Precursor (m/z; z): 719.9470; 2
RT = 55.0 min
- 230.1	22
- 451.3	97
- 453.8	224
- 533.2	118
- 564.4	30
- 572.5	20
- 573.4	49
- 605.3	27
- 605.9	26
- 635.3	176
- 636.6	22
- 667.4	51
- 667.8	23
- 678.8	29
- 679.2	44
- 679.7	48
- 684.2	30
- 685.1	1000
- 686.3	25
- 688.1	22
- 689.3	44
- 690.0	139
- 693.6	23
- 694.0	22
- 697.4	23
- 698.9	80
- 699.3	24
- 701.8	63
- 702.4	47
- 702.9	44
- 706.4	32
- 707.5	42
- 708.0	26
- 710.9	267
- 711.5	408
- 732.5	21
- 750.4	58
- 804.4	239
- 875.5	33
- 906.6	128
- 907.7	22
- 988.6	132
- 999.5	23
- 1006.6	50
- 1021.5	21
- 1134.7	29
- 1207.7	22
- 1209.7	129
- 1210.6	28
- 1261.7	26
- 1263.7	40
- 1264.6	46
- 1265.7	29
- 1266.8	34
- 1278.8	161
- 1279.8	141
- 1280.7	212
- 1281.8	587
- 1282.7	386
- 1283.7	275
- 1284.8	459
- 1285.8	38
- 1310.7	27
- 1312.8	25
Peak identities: y1 451.3, y2 564.4, y3 635.3, y4 750.4, y5 906.6, y5^2 453.8, y6 1021.5, b2 533.2, b3 689.3, b4 804.4, b5 875.5, b6 988.6, y4-18 732.5, precursor-18^2 710.9, y5 13C 907.7
Peptide call: (+304.21)-LDRDALK(+304.21)
Probability correct: 99%
Modified residues: a TMTpro tag on the N-terminus and a TMTpro tag on K7 | Calculated mass: 1437.8801 Da | Bonds covered: 6 of 6 | Protein match: Peptidase M6-like domain-containing protein (KY5_8028c, A0A291QND1) | Residues: 395-401 | Species: Streptomyces formicae | Observed mass: 1437.879 Da | Order taken from the database: none

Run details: The sample was prepared from Streptomyces formicae. The sample: material: whole-cell biomass; medium: SFM agar; time: 5 days growth. The proteins had been digested by trypsin. These are CID spectra acquired on Orbitrap Eclipse. Fragment tolerance: 0.5 m/z.